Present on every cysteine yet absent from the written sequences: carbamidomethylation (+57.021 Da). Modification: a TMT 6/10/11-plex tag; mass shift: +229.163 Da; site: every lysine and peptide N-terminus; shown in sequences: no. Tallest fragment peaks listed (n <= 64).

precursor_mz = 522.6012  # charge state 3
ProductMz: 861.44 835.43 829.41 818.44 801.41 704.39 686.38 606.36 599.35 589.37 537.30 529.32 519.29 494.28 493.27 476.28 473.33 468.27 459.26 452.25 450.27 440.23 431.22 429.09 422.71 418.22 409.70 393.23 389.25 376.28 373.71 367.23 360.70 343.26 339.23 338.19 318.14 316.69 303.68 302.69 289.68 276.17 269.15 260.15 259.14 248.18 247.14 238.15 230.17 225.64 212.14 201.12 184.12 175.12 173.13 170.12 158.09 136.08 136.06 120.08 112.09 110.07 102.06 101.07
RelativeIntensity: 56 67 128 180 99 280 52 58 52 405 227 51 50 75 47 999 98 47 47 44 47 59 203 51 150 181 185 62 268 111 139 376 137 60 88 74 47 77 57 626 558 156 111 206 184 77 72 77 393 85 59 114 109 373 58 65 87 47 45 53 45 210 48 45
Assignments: 110.07 [H immonium] | 112.09 [R-NH3 immonium] | 158.09 [y1-NH3] | 173.13 [LS-CO internal] | 175.12 [y1] | 184.12 [b1++] | 201.12 [LS internal] | 225.64 [b2-H2O++] | 230.17 [cleaved tag] | 259.14 [y2-NH3] | 269.15 [b3-H3PO4++] | 276.17 [y2] | 318.14 [b3++] | 339.23 [a1] | 367.23 [b1] | 389.25 [y3] | 440.23 [b6-H3PO4++] | 450.27 [b2-H2O] | 459.26 [y4-NH3] | 468.27 [b2] | 476.28 [y4] | 537.30 [b3-H3PO4] | 589.37 [y5] | 686.38 [y6-H2O] | 704.39 [y6] | 801.41 [y7-NH3] | 818.44 [y7]
Peptide: HTS[Phospho]LNDLSLTR (prob. 0.80); HT[Phospho]SLNDLSLTR (prob. 0.20)
Localization is not certain.
From protein: Janus kinase and microtubule-interacting protein 1 (Jakmip1, Q3SWS9) | Protein's organism: Rattus norvegicus | Observed mass: 1564.782 Da

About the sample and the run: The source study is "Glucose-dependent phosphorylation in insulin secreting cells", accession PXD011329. This sample is of Rattus norvegicus origin. Recorded for this sample: strain: INS-1E; material: cell lysate; medium: Krebs-Ringer bicarbonate HEPES buffer; extract: TiO2 phosphopeptide-enriched; multiplexed conditions: high glucose 16.7 mM and low glucose 2.5 mM at 5, 30 and 60 min. Proteolysis: trypsin. Instrument: LTQ Orbitrap Elite.